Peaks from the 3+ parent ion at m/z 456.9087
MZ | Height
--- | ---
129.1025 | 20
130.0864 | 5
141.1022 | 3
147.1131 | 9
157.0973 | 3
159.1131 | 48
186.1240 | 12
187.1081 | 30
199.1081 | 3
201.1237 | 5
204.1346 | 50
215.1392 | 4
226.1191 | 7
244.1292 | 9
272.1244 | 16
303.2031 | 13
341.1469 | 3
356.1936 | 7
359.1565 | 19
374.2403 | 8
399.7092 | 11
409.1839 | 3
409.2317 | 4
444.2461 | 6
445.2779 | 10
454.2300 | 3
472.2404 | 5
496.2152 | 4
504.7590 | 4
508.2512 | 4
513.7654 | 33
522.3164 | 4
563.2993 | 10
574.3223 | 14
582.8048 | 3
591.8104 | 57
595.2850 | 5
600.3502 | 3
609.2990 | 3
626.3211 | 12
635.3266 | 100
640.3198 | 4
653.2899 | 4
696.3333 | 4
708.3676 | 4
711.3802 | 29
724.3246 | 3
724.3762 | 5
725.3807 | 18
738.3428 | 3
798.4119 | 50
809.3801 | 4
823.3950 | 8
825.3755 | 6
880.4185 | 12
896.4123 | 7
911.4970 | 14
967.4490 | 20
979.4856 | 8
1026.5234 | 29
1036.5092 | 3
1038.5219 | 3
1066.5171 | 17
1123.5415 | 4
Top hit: VSGVDLSHEAAVGK (confidence 99%)
PTMs: none; Precursor error: -0.2 ppm; Backbone bonds with an ion: 13 of 13; Organism: Dehalococcoides mccartyi; Measured neutral mass: 1367.704 Da; Stretches of unproven order: none
Matched peaks: 147.1131 is y1 | 204.1346 is y2 | 303.2031 is y3 | 374.2403 is y4 | 445.2779 is y5 | 574.3223 is y6 | 711.3802 is y7 | 356.1936 is y7++ | 798.4119 is y8 | 399.7092 is y8++ | 911.4970 is y9 | 1026.5234 is y10 | 513.7654 is y10++ | 563.2993 is y11++ | 591.8104 is y12++ | 635.3266 is y13++ | 187.1081 is b2 | 244.1292 is b3 | 1066.5171 is b11 | 129.1025 is y1-H2O | 130.0864 is y1-NH3 | 186.1240 is y2-H2O | 504.7590 is y10-H2O++ | 582.8048 is y12-H2O++ | 626.3211 is y13-H2O++ | 226.1191 is b3-H2O | 159.1131 is a2 | 1038.5219 is a11 | 157.0973 is internal GV | 201.1237 is internal LS | 272.1244 is internal GVD | 359.1565 is internal SGVD | 409.1839 is internal HEAA

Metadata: The origin of the sample is Dehalococcoides mccartyi CBDB1. Conditions of this sample: strain: CBDB1; material: cells; medium: carbonate-buffered synthetic medium with acetate, hydrogen and 1,2,3-trichlorobenzene. The peptides result from digestion with trypsin.